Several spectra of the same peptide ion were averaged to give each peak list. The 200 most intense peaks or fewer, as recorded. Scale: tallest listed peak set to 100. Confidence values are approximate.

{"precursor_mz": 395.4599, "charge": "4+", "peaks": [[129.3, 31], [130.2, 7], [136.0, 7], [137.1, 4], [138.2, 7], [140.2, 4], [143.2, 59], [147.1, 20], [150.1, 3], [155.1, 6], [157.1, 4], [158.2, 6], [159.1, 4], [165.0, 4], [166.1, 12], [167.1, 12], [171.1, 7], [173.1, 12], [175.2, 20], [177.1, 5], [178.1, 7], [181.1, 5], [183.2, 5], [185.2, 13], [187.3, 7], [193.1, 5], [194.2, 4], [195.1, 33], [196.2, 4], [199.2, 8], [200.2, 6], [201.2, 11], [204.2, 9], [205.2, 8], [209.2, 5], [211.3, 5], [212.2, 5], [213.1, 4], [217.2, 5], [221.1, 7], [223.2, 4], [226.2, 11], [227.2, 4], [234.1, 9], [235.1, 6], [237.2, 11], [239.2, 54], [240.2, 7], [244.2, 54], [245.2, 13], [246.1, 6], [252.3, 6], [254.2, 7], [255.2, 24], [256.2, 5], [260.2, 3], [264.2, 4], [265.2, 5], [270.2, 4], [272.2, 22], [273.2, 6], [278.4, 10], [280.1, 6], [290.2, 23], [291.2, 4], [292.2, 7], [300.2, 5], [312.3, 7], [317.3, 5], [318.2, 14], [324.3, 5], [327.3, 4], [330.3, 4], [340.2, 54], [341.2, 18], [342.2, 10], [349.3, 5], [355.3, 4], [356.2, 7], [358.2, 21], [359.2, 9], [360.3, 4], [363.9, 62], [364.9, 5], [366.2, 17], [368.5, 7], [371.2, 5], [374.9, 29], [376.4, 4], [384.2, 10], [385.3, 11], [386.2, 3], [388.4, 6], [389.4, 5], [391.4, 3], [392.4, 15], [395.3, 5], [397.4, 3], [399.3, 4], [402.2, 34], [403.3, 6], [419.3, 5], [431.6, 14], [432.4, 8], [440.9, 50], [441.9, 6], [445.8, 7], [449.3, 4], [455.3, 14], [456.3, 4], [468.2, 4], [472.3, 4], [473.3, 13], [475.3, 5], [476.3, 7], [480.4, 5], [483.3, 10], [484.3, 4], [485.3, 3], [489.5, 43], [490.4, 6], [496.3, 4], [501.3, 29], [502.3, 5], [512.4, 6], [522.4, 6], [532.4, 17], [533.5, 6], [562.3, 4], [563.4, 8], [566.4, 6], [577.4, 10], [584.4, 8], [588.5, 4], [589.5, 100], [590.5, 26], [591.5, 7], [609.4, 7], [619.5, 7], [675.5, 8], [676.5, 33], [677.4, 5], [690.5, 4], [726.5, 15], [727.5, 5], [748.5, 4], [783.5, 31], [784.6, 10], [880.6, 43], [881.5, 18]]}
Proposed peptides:
* HTYVTPPGHGFLPR, firm
Chemical formula: C74H107N21O18 | Monoisotopic mass: 1577.8103 Da | Intensity explained: 39% | Order not fixed by the main ion series: H1-T2
Assigned peaks:
- y1, 175.2
- b2, 239.2
- y2-NH3, 255.2
- y2, 272.2
- y6 2+, 363.9
- b3-H2O, 384.2
- y3, 385.3
- y3 13C, 386.2
- y7 2+, 392.4
- b3, 402.2
- b3 13C, 403.3
- y8 2+, 440.9
- a4, 473.3
- b4-H2O, 483.3
- b4-H2O 13C, 484.3
- y9 2+, 489.5
- b4, 501.3
- b4 13C, 502.3
- y4, 532.4
- y4 13C, 533.5
- b5-H2O, 584.4
- y5, 589.5
- y5 13C, 590.5
- y6, 726.5
- y6 13C, 727.5
- y7, 783.5
- y7 13C, 784.6
- y8, 880.6
- y8 13C, 881.5

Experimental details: Organism(s): Zea mays. For these spectra the fragmentation method was HCD. Fragment m/z values are accurate only to about 0.5.